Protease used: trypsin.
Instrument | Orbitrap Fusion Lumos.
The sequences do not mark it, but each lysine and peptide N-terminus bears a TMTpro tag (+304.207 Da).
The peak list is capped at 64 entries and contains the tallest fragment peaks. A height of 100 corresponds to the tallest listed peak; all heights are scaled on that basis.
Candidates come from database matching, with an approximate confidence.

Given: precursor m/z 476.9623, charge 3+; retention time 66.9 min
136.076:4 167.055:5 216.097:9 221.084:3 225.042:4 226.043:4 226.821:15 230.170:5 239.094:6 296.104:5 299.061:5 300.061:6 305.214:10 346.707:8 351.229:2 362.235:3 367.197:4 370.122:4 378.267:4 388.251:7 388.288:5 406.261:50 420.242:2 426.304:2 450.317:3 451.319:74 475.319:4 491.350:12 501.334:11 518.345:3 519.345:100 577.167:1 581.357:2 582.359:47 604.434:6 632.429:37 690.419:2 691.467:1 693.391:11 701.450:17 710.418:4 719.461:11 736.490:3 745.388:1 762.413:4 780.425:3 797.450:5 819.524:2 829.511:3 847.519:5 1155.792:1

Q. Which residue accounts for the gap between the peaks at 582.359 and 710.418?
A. The step is 128.059; glutamine (Q) has residue mass 128.059 and matches it.

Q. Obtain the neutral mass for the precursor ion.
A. A neutral mass of 1427.865 Da follows from (m/z − 1.00728) × 3.

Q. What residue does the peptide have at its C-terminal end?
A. K, lysine.

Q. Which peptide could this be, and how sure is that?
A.
- TILSQMK - confident, 99%

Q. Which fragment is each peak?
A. [(216.097, "int SQ"), (305.214, "whole tag"), (378.267, "a1"), (406.261, "b1"), (451.319, "y1"), (491.350, "a2"), (501.334, "b2-H2O"), (519.345, "b2"), (582.359, "y2"), (604.434, "a3"), (632.429, "b3"), (691.467, "a4"), (693.391, "y3-NH3"), (701.450, "b4-H2O"), (710.418, "y3"), (719.461, "b4"), (780.425, "y4-NH3"), (797.450, "y4"), (819.524, "a5"), (829.511, "b5-H2O"), (847.519, "b5")]

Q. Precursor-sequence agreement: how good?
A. The m/z should be 476.9628 in theory, so the error is -1.2 ppm.

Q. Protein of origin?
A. Uncharacterized protein (Bd1937, Q6MLR9), residues 410 to 416.